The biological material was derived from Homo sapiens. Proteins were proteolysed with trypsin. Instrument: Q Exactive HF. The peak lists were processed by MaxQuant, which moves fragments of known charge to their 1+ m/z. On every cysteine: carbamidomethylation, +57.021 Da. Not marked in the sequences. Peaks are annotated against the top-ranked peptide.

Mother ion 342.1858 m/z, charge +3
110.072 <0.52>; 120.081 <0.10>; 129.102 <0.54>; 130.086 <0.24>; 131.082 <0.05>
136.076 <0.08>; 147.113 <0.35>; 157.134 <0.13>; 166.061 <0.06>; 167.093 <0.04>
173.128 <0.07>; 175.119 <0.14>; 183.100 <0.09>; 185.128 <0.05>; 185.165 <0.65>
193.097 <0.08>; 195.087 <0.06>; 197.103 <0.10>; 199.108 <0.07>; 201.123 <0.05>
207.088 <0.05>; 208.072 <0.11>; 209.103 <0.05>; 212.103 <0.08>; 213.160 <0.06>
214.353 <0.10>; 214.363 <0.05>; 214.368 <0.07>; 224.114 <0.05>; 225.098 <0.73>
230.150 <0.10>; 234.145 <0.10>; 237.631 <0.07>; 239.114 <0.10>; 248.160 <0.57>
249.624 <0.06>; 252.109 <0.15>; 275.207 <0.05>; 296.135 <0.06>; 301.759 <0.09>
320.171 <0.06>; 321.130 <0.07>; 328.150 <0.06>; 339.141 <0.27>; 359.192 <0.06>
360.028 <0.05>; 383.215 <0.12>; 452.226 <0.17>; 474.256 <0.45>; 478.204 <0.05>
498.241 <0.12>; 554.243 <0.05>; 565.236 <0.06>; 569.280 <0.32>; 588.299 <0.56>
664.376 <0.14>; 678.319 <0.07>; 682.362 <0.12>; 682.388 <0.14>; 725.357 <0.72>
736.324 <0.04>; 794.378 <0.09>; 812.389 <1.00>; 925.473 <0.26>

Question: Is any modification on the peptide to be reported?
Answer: No, there is none to report.

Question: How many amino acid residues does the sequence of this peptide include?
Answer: Residues: 9.

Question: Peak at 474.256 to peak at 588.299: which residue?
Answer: Peak-to-peak difference 114.043; matches asparagine (N), residue mass 114.043.

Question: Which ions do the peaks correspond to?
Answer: 147.113: y1 +K, 248.160: y2 +T, 474.256: y4 +PE, 237.631: y4(2+), 588.299: y5 +N, 725.357: y6 +H, 812.389: y7 +S, 925.473: y8 +I, 213.160: b2 +VI, 129.102: y1-H2O, 130.086: y1-NH3, 230.150: y2-H2O, 359.192: y3-H2O, 794.378: y7-H2O, 185.165: a2, 173.128: int(IS-CO), 197.103: int(SH-CO), 201.123: int(IS), 207.088: int(SH-H2O), 212.103: int(NP), 224.114: int(HN-CO), 225.098: int(SH), 252.109: int(HN), 321.130: int(SHN-H2O), 328.150: int(PET), 339.141: int(SHN), 452.226: int(ISHN), 478.204: int(HNPE), 110.072: immonium H

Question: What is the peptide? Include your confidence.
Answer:
- VISHNPETK (confident)

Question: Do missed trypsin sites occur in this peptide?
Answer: No, none.

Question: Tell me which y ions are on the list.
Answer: y1, y2, y4, y5, y6, y7 and y8.

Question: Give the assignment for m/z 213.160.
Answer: The peak at m/z 213.160 is assigned to b2, which represents the first 2 residues (VI), charge 1+.